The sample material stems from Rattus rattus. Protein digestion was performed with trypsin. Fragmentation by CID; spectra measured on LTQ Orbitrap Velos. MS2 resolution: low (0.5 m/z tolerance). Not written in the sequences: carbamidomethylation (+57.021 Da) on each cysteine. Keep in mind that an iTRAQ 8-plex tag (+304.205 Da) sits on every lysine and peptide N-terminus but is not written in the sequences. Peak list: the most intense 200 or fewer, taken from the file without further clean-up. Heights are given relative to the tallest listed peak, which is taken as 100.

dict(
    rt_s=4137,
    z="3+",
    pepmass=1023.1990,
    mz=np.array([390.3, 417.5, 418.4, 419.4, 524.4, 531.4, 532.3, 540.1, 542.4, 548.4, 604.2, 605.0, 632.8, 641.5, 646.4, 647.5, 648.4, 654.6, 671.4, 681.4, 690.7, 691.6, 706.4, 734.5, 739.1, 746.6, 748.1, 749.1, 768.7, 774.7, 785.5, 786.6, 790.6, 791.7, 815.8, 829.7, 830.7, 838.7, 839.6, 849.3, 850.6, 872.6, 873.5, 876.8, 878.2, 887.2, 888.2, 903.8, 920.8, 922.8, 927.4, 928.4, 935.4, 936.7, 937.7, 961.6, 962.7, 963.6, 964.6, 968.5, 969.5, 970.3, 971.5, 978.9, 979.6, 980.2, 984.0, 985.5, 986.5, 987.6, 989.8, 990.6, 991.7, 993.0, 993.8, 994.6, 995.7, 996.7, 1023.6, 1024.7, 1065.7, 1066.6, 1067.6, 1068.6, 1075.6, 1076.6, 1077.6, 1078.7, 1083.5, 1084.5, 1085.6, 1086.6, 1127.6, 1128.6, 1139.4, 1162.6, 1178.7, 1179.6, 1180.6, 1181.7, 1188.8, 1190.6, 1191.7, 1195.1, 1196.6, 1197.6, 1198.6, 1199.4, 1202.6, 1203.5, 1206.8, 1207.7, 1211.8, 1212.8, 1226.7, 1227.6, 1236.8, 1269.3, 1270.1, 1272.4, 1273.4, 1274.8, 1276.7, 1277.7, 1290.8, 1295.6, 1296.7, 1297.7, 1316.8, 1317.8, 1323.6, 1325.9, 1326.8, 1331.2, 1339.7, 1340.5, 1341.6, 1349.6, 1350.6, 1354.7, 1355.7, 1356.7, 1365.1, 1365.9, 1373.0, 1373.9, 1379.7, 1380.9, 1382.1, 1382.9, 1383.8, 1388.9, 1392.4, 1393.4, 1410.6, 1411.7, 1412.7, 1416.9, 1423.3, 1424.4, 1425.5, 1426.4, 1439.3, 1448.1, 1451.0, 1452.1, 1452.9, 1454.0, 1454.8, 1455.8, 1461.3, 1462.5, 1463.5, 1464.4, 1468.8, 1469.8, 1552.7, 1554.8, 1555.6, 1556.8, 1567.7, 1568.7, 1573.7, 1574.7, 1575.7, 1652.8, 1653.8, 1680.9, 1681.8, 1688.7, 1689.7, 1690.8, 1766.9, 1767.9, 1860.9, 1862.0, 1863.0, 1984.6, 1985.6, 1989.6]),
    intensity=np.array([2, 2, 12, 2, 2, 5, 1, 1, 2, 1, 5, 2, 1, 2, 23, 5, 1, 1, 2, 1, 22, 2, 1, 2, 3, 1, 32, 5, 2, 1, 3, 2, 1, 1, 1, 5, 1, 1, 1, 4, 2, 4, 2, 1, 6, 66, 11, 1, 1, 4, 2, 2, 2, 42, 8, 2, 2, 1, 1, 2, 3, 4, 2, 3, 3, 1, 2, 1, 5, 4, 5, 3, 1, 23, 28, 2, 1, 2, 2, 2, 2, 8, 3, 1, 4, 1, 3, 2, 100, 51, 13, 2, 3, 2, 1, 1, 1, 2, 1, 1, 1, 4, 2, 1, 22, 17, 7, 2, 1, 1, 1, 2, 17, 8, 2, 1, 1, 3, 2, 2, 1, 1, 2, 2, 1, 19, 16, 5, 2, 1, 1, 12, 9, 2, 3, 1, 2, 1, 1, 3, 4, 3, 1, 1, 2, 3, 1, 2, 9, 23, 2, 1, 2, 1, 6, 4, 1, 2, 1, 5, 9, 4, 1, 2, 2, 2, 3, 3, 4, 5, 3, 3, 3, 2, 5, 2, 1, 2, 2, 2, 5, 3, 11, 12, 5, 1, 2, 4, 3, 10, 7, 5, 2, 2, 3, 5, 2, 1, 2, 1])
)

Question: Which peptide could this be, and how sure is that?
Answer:
- IIDKEGDDYDVLPNSNFYVSR | 99%

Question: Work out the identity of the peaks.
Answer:
524.4,y(4)
671.4,y(5)
1083.5,y(9)
1196.6,y(10)
1295.6,y(11)
1410.6,y(12)
1573.7,y(13)
1688.7,y(14)
1860.9,y(16)
1211.8,y(18)(2+)
1269.3,y(19)(2+)
1325.9,y(20)(2+)
418.4,b(1)
531.4,b(2)
646.4,b(3)
690.7,b(7)(2+)
748.1,b(8)(2+)
887.2,b(10)(2+)
936.7,b(11)(2+)
993.0,b(12)(2+)
390.3,a(1)
419.4,b(1) isotope
532.3,b(2) isotope
647.5,b(3) isotope
1084.5,y(9) isotope
1197.6,y(10) isotope
1296.7,y(11) isotope
1411.7,y(12) isotope
1574.7,y(13) isotope
1689.7,y(14) isotope
1862.0,y(16) isotope

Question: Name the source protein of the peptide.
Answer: Structural maintenance of chromosomes protein (Smc4, A0A8I5ZMN6, Rattus norvegicus), residues 165 to 185; it is shared, with other genes numbering 1.

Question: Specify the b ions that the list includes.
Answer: b1, b2, b3, b7, b8, b10, b11 and b12.

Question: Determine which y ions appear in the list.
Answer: y4, y5, y9, y10, y11, y12, y13, y14, y16, y18, y19 and y20.

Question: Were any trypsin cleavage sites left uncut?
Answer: 1 skipped, after K4.